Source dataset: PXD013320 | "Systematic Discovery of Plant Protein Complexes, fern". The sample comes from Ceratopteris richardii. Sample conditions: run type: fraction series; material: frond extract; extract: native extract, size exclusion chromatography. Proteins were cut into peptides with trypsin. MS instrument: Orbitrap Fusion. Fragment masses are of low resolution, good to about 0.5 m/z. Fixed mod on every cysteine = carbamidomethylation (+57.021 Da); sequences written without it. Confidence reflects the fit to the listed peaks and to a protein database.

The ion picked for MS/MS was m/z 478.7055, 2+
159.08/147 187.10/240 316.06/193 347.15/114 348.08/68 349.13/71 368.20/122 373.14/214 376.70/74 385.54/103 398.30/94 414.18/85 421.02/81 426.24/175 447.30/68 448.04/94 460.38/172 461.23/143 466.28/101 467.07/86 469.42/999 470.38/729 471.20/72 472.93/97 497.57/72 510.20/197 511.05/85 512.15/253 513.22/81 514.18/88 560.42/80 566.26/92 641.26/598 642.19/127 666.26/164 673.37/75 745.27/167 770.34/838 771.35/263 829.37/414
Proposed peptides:
- DAEMYAEK	secure, 99%
Chemical formula: C40H61N9O16S
Theoretical neutral mass: 955.3957 Da
Precursor error: +0.8 ppm
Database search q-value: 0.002
Organism: Ceratopteris richardii
Precursor neutral mass: 955.396 Da
Order taken from the database: D1-A2, A6-K8
Fragment ions:
- parent-18^2, 469.42
- y6, 770.34
- y5, 641.26
- y6 isotope, 771.35
- b2, 187.10
- y4, 510.20
- b3, 316.06
- a2, 159.08
- y5 isotope, 642.19
- y3, 347.15
- y6^2, 385.54
- y4 isotope, 511.05
- y6-18^2, 376.70
- b4, 447.30